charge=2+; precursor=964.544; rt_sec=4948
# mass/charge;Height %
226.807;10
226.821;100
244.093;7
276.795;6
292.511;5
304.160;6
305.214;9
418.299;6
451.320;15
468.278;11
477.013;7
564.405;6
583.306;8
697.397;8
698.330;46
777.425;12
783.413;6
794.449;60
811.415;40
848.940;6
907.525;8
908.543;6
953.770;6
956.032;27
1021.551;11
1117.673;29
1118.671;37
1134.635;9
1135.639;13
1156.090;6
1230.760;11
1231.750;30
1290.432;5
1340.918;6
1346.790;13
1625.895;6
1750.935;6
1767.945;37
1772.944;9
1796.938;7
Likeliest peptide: (tmtpro)-YDDLPLLPPPGTVAR (confidence 0.99)
PTMs: a TMTpro tag on the N-terminus; Elemental formula: C83[13C]7H143N19[15N]2O25; Calculated monoisotopic mass: 1927.0740 Da; Matched intensity: 50%; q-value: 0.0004; Precursor neutral mass: 1927.073 Da; Order not shown by the fragments: P5-L6, P9-R15
Ion assignments: 305.214: intact tag; 468.278: b1; 583.306: b2; 697.397: y7; 698.330: b3; 777.425: y8-NH3; 794.449: y8; 811.415: b4; 907.525: y9; 956.032: p-NH3++; 1021.551: b6; 1117.673: y11; 1118.671: y11 M+1; 1134.635: b7; 1230.760: y12

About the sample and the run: Protease: trypsin. The instrument in this experiment was Orbitrap Fusion Lumos.